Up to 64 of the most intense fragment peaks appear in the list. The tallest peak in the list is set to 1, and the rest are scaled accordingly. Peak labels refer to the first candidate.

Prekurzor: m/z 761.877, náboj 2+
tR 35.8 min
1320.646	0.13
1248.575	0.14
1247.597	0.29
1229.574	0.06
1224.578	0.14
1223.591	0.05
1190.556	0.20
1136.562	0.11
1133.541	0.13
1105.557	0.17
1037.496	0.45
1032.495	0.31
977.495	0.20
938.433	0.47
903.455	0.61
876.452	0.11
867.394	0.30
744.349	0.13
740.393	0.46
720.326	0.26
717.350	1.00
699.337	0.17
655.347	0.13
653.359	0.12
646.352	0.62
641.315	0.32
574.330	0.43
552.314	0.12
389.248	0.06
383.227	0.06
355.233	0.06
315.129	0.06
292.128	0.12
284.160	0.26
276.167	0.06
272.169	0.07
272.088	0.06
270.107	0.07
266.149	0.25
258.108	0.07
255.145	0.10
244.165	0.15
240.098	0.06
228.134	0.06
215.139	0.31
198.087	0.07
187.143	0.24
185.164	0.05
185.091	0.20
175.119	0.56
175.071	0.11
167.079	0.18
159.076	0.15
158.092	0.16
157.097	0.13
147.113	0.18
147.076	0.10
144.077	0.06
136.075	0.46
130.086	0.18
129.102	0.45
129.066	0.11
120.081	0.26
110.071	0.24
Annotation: 175.119 [y1], 720.326 [y6], 867.394 [y7], 938.433 [y8], 1037.496 [y9], 1136.562 [y10], 1223.591 [y11], 1320.646 [y12], 1105.557 [b11], 158.092 [y1-NH3], 185.091 [b2-H2O], 266.149 [int PSV-H2O], 284.160 [int PSV], 383.227 [int PSVV], 120.081 [F immonium]
Sequence: TTPSVVAFTNSGE(+57.02)R
Est. probability: 0.70
Next best: none in contention

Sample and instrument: In terms of species, the sample is from Phaeodactylum tricornutum. The sample: material: cells. The digest was prepared with trypsin. The instrument was Q Exactive Plus.